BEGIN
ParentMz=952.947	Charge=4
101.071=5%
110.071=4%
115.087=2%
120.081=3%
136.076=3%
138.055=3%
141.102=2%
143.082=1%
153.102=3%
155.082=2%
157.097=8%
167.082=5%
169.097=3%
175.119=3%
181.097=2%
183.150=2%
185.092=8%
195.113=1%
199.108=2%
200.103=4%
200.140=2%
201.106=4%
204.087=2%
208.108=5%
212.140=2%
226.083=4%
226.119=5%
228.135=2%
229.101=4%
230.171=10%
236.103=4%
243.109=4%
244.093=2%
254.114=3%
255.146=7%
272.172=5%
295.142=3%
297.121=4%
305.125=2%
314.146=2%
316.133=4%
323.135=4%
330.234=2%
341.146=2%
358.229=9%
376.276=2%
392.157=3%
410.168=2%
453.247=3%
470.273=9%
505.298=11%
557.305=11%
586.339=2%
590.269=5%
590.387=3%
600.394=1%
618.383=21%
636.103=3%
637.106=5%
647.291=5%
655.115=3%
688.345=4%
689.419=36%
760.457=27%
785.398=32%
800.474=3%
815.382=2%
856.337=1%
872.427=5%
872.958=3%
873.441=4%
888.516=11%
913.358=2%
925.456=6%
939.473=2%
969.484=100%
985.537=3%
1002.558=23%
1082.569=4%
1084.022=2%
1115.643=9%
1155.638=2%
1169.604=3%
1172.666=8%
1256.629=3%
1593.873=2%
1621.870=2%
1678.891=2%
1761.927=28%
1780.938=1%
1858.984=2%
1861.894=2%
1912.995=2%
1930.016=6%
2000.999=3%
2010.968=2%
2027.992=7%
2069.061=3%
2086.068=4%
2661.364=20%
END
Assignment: [TMT6plex]-QFIAAQNLGPASGHGT[Phospho]PASS[Phospho]PSSSSLPSPMSPTPR
Est. probability: 55%
Lower-ranked matches: [TMT6plex]-QFIAAQNLGPASGHGT[Phospho]PAS[Phospho]SPSSSSLPSPMSPTPR [20%]; [TMT6plex]-QFIAAQNLGPASGHGT[Phospho]PASSPSS[Phospho]SSLPSPMSPTPR [10%]; [TMT6plex]-QFIAAQNLGPASGHGT[Phospho]PASSPS[Phospho]SSSLPSPMSPTPR [10%]
Protein: Palladin (PALLD, Q8WX93) | Position in protein: 736-770 | Taxon: Homo sapiens | Neutral mass: 3807.759 Da
Marked peaks under the best match:
  175.12 y1
  272.17 y2
  470.27 y4
  557.31 y5
  688.35 y6
  785.40 y7
  872.43 y8
  969.48 y9
  1082.57 y10
  1169.60 y11
  1256.63 y12
  358.23 b1
  505.30 b2
  618.38 b3
  689.42 b4
  760.46 b5
  888.52 b6
  1002.56 b7
  1115.64 b8
  1172.67 b9
  1621.87 b14
  1678.89 b15
  2027.99 b18
  255.15 y2-NH3
  453.25 y4-NH3
  985.54 b7-NH3
  1155.64 b9-NH3
  1761.93 b16-H3PO4
  1858.98 b17-H3PO4
  1930.02 b18-H3PO4
  2010.97 b18-NH3
  330.23 a1
  590.39 a3
  1593.87 a14
  115.09 int(AA-CO)
  141.10 int(PA-CO)
  143.08 int(AA)
  155.08 int(GP)
  157.10 int(PS-CO)
  167.08 int(PS-H2O)
  169.10 int(PA)
  181.10 int(PT-H2O)
  185.09 int(PS)
  199.11 int(PT)
  200.10 int(AQ)
  200.14 int(NL-CO)
  201.11 int(PM-CO)
  226.12 int(GPA)
  228.14 int(NL)
  229.10 int(PM)
  243.11 int(QN)
  314.15 int(AQN)
  316.13 int(SPM)
  101.07 Imm-Q
  110.07 Imm-H
  120.08 Imm-F
  230.17 whole tag

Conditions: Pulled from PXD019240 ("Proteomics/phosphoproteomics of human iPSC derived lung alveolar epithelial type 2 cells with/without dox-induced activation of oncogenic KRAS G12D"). Organism(s): Homo sapiens. Experimental condition: strain: iPSC line with NKX2-1 GFP and SFTPC tdTomato reporters; material: iPSC-derived alveolar epithelial type 2 cells; genotype: doxycycline-inducible KRAS G12D in AAVS1; extract: phosphopeptide enrichment; tmt mix: doxycycline vs vehicle. The protease used was trypsin. The instrument used was Q Exactive HF-X. Charge deconvolution was applied to those fragments whose charge was readable.